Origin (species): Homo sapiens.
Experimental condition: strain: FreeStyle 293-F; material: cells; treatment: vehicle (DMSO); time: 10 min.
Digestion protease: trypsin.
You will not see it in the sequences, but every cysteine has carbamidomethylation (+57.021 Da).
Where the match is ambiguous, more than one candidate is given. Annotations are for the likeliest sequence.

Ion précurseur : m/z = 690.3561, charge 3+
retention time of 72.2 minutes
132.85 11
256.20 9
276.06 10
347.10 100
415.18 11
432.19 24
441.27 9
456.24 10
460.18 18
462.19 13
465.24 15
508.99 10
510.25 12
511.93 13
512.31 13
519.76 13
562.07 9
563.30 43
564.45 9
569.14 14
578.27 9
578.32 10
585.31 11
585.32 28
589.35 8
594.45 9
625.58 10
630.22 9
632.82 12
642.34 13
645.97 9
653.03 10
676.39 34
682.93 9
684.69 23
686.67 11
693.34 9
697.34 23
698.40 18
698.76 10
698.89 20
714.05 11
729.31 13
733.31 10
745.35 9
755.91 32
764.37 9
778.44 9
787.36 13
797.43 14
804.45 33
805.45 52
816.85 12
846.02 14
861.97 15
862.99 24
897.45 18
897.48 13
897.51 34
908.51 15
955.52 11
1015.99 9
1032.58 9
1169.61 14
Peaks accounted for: y5 at 563.30 | y6 at 676.39 | y7 at 804.45 | y9 at 1032.58 | y10 at 1169.61 | y10 2+ at 585.32 | y12 2+ at 698.40 | y13 2+ at 755.91 | y14 2+ at 805.45 | y15 2+ at 861.97 | y16 2+ at 897.51 | b2 at 276.06 | b3 at 347.10 | b4 at 460.18 | b7 at 787.36 | b12 2+ at 697.34 | b16 2+ at 897.45 | b9-H2O 2+ at 510.25 | a4 at 432.19 | prec-NH3 3+ at 684.69 | internal-IVDL at 441.27
Likeliest peptide: CDAIVDLIHDIQIVSTTR
Estimated confidence: firm
Modified residues: only the fixed ones; Chemical formula: C88H149N25O30S; Matched intensity: 53%; Protein: Nuclear pore membrane glycoprotein 210 (NUP210, Q8TEM1); Position in protein: 109-126; Taxon: Homo sapiens; Measured neutral mass: 2068.046 Da